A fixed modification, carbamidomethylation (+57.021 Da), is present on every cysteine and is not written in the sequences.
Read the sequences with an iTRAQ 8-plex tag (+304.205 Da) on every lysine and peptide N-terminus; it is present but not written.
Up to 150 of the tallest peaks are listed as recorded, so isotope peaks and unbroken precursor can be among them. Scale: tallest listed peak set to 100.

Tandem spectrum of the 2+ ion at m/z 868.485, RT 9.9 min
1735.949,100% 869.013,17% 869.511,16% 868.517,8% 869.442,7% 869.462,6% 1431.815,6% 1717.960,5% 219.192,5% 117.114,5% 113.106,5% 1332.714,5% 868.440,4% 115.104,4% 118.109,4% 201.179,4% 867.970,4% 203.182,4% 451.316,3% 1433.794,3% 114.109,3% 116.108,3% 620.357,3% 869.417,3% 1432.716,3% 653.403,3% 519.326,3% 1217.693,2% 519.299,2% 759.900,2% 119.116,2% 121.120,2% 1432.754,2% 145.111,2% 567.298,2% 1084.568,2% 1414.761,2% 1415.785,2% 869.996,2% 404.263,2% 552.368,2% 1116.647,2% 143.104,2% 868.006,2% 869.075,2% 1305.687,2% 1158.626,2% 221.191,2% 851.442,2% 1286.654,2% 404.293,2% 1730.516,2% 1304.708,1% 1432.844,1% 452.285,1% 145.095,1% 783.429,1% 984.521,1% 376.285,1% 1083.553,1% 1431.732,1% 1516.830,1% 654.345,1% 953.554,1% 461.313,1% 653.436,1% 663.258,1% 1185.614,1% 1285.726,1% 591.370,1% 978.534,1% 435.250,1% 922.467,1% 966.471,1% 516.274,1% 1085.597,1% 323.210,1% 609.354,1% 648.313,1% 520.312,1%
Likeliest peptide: VDTYSNVTTK
Match confidence: high
Modified residues: only the fixed ones
Calculated monoisotopic mass: 1734.9613 Da
Matched intensity: 17%
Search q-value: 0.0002
Taxon: Arachis hypogaea
Observed mass: 1734.955 Da
Order not shown by the fragments: S5-V7
Annotated peaks: 113.106 is reporter, 114.109 is reporter, 115.104 is reporter, 116.108 is reporter, 117.114 is reporter, 118.109 is reporter, 119.116 is reporter, 121.120 is reporter, 376.285 is a1, 451.316 is y1, 519.299 is b2, 552.368 is y2, 620.357 is b3, 653.403 is y3, 783.429 is b4, 953.554 is y6, 966.471 is b6-H2O, 1083.553 is b7, 1332.714 is y9

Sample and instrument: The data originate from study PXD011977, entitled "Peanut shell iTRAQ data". Source species: Arachis hypogaea. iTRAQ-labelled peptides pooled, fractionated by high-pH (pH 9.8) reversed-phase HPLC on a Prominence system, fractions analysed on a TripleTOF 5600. Sample conditions: run type: fraction series; material: shell; extract: high-pH reversed-phase peptide fraction; itraq channels: mixed treatment conditions. Protease for the digest: trypsin. Spectra from TripleTOF 5600.